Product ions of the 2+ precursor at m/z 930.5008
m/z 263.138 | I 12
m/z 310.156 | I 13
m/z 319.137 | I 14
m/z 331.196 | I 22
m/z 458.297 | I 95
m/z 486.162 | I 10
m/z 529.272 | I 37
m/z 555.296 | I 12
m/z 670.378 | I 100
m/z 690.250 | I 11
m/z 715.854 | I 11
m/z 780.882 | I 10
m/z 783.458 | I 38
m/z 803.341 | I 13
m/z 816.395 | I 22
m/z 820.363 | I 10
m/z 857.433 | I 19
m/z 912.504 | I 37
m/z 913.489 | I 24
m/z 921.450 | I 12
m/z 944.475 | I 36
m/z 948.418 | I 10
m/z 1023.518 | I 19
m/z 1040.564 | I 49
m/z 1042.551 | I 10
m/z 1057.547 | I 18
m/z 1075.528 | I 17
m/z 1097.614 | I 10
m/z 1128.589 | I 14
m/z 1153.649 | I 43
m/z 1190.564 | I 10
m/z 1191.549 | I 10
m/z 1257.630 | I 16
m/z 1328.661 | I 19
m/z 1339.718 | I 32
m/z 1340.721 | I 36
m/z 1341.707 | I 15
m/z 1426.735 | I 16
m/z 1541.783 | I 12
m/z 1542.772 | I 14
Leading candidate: YVVGLAEALSSLQPEQR
Confidence in the match: 99%
Modifications: none
From protein: WD domain G-beta repeat/PBS lyase HEAT-like repeat protein (MXAN_0142, Q1DFZ8)
Position in protein: 1159-1175
Organism: Myxococcus xanthus
Observed mass: 1858.987 Da
Residues the ladder does not order: Y1-V2, V3-L5, S11-Q13, P14-R17
Annotation:
529.272 → y4
944.475 → y8
1328.661 → y12
857.433 → y7
1057.547 → y9
1257.630 → y11
1128.589 → y10
263.138 → b2
Probable co-eluting peptide: FGNNSWLQELPDPITK (2+, m/z 929.97): b3 319.137, y7 783.458, y11 1339.718, y12 1426.735

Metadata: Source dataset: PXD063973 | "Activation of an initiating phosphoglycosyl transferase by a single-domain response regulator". The sample was sourced from Myxococcus xanthus DK 1622. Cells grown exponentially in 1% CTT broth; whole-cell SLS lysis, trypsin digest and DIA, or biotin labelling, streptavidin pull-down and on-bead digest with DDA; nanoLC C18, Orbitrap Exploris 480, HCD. Recorded for this sample: strain: DK1622 background; material: cells. The digestion used trypsin. Run on Orbitrap Exploris 480, fragmented with HCD.